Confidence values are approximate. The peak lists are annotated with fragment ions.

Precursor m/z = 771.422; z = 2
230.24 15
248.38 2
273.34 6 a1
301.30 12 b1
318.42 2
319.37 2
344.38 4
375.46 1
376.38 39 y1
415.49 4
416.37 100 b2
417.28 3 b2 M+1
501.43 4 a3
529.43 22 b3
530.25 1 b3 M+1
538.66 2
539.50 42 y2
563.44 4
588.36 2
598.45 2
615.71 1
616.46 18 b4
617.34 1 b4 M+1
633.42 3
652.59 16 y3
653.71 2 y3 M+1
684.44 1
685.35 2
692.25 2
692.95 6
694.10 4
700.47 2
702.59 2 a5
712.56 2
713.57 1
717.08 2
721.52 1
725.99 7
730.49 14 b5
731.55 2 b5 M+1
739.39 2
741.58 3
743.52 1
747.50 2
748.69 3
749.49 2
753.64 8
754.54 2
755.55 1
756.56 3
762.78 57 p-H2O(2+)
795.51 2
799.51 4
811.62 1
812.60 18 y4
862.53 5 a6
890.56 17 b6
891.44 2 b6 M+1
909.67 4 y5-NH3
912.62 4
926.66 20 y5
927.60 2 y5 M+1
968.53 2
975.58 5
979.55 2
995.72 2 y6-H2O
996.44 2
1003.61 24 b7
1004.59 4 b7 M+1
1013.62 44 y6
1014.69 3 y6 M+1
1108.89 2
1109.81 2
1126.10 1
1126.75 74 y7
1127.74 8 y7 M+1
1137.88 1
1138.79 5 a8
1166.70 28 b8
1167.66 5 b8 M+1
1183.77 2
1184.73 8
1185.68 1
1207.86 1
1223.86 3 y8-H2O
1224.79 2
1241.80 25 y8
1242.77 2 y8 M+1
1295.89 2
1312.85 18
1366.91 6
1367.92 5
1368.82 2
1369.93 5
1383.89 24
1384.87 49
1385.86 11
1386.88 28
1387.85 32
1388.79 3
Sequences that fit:
  (tmt)-ADLSNC(cam)LYK(tmt), 99%
Mods: a TMT 6/10/11-plex tag on the N-terminus, carbamidomethylation on C6 and a TMT 6/10/11-plex tag on K9 | Formula: C62[13C]8H114N14[15N]2O20S | Matched intensity: 66% | Source protein: Nebulette (Nebl, Q0II04) | Taxon: Mus musculus | Neutral mass: 1540.829 Da

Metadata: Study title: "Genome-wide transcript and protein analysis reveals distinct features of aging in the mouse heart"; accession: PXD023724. The sample derives from Mus musculus. Experimental condition: strain: Diversity Outbred; material: heart; mixed in run: 10 mice of ages 6, 12 and 18 months, both sexes. The protease used was trypsin. Instrument: Orbitrap Fusion (fragmentation by CID). Fragment tolerance: 0.5 m/z.